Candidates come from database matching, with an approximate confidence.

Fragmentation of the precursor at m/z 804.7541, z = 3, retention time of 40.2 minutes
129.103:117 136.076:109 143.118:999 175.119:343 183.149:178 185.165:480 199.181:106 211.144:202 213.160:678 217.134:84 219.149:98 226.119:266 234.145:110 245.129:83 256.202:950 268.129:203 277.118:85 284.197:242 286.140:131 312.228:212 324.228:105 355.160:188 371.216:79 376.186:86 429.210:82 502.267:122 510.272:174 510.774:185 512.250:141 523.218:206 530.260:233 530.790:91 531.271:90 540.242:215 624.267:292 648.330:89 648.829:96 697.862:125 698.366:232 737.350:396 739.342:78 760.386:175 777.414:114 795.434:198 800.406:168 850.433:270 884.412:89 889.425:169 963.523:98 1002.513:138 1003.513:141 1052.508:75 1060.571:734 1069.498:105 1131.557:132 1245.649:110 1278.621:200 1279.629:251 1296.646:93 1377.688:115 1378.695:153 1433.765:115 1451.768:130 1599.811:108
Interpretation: [+57.0215]-IIPSTPFPQEGQPLILTC[+57.0215]ESK [moderate]
Interpreted peaks: 129.10 y1-H2O, 143.12 a1, 234.15 y2, 256.20 a2, 268.13 internal-PST-H2O, 284.20 b2, 286.14 internal-PST, 324.23 internal-PLI, 355.16 internal-PQE, 523.22 y4, 530.26 internal-PSTPF, 530.79 y9++, 540.24 internal-PQEGQ, 624.27 y5, 737.35 y6, 795.43 b7-H2O, 800.41 y14++, 850.43 y7, 963.52 y8, 1060.57 y9, 1245.65 y11, 1599.81 y14

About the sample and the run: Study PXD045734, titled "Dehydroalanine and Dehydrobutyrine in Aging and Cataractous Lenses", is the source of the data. Sample organism: Homo sapiens. Experimental condition: material: lens fiber cells; extract: urea-insoluble fraction. Protease for the digest: trypsin. The measurements used Q Exactive as the mass spectrometer and HCD for fragmentation.